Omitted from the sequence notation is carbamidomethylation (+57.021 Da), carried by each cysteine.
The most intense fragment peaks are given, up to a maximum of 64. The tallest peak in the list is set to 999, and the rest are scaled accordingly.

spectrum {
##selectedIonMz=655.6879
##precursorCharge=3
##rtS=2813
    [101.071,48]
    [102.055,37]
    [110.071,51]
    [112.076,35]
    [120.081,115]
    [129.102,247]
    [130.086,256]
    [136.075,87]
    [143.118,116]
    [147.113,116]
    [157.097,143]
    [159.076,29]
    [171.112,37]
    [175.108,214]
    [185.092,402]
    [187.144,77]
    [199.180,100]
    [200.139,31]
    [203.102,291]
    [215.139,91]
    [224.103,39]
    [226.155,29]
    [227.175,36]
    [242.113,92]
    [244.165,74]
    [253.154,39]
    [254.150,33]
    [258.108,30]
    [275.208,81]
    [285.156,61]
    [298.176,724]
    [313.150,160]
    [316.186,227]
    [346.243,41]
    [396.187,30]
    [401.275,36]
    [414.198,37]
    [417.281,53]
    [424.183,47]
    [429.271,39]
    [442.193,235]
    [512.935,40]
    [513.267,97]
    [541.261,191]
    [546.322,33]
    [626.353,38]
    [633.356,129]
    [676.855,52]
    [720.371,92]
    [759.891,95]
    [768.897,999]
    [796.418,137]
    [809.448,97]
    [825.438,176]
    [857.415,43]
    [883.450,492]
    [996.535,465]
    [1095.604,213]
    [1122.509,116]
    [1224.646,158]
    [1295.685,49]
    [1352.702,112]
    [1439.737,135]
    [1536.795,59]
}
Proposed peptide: TTLLPSGAEVLSYSEAAKK
Confidence: near certain, 99%
Not ruled out: none close
Formula: C87H145N21O30 | Calculated monoisotopic mass: 1964.0466 Da | Error: -2.4 ppm | Share of listed intensity explained: 84% | Bond coverage: 17 of 18 | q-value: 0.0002 | Order not fixed by the main ion series: none
What each peak is: y1 at 147.113, y2 at 275.208, y3 at 346.243, y4 at 417.281, y5 at 546.322, y6 at 633.356, y7 at 796.418, y8 at 883.450, y9 at 996.535, y10 at 1095.604, y11 at 1224.646, y12 at 1295.685, y13 at 1352.702, y13^2+ at 676.855, y14 at 1439.737, y14^2+ at 720.371, y15 at 1536.795, y15^2+ at 768.897, y16^2+ at 825.438, b2 at 203.102, b3 at 316.186, b4 at 429.271, y1-H2O at 129.102, y1-NH3 at 130.086, y15-H2O^2+ at 759.891, b2-H2O at 185.092, b3-H2O at 298.176, a2 at 175.108, a4 at 401.275, int TL-CO at 187.144, int LL-CO at 199.180, int AK at 200.139, int TL at 215.139, int PSG-H2O at 224.103, int LL at 227.175, int PSG at 242.113, int GAE at 258.108, int PSGA at 313.150, int PSGAE at 442.193, int PSGAEV at 541.261, Imm-E at 102.055, Imm-Y at 136.075

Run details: This sample is of Homo sapiens origin. Recorded for this sample: material: right atrium biopsy; clinical group: mitral valve regurgitation; fraction: 1. Enzymatic digestion was performed using trypsin. Mass spectrometer Q Exactive, fragmentation HCD.